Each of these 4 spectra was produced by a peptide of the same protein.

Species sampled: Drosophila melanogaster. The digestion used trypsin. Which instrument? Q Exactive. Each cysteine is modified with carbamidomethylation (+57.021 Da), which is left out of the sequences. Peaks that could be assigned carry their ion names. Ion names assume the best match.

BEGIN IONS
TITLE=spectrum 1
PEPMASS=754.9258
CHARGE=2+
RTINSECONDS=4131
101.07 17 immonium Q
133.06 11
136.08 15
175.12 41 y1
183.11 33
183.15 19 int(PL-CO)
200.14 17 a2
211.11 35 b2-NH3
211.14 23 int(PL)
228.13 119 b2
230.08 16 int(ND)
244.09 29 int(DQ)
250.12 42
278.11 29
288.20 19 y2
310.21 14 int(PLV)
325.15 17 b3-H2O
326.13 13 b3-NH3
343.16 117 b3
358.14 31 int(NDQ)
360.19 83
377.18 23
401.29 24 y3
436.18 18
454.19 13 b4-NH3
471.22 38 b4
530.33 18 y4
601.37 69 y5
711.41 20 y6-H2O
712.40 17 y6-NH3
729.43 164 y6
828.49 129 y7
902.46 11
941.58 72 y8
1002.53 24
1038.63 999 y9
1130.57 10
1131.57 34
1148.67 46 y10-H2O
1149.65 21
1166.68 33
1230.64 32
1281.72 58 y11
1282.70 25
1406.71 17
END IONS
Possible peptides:
#1 LNDQPLVQAELLR | high

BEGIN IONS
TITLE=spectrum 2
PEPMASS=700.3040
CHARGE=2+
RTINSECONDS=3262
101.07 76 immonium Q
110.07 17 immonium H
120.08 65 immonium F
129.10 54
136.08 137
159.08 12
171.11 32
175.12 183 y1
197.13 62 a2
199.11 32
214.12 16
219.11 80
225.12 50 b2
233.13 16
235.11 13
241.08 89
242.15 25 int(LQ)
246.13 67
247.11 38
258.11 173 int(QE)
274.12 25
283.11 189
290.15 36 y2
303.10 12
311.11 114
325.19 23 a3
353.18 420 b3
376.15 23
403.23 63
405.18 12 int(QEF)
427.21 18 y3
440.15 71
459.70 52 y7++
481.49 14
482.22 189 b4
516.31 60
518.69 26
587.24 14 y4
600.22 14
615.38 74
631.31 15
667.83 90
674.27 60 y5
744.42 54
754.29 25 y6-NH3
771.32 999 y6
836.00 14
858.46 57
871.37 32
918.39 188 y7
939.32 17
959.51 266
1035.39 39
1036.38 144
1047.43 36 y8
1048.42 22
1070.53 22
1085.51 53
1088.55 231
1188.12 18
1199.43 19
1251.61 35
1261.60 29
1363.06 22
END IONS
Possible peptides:
#1 (pyro)-QLQEFPSCHDR | high

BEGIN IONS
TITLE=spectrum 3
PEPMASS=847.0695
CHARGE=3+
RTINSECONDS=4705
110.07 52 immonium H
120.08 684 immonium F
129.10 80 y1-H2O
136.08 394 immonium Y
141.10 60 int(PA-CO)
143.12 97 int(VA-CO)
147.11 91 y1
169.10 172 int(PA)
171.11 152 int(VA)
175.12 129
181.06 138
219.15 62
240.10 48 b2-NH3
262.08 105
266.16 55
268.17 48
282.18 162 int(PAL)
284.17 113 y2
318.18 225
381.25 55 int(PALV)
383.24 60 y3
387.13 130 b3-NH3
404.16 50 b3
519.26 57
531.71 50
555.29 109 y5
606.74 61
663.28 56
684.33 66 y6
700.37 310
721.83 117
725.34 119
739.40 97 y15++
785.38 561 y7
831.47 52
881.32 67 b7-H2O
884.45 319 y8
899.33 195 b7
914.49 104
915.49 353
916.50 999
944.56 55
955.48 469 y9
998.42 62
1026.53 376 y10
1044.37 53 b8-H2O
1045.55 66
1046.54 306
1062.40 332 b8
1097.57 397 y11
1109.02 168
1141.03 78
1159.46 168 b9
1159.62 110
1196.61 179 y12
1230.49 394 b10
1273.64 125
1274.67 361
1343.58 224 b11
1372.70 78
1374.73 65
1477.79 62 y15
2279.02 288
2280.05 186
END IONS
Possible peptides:
#1 QQM(ox)CSTFYPALVAAAVTEGDVHK | high

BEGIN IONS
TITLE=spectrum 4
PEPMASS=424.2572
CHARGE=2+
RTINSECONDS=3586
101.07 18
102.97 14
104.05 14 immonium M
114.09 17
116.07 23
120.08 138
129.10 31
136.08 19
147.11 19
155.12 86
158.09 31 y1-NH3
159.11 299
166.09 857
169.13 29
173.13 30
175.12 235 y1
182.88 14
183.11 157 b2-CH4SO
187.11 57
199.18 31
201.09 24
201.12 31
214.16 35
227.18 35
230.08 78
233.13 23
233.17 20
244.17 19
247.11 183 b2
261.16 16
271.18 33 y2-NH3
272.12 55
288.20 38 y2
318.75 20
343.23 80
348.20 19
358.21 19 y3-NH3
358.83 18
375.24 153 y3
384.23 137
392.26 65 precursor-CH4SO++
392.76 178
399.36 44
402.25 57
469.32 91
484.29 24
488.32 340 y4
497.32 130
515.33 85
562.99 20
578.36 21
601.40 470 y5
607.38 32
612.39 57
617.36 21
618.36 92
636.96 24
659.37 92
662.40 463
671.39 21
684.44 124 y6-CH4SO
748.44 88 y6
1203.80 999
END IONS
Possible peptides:
#1 VM(ox)LLSLR | high

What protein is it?
asparaginase (Dmel\CG8526, Q9VH61).

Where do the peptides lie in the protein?
QLQEFPSCHDR (44-54), VMLLSLR (358-364), QQMCSTFYPALVAAAVTEGDVHK (397-419), LNDQPLVQAELLR (496-508).

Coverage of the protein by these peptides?
9%, that is 54 of 605 residues.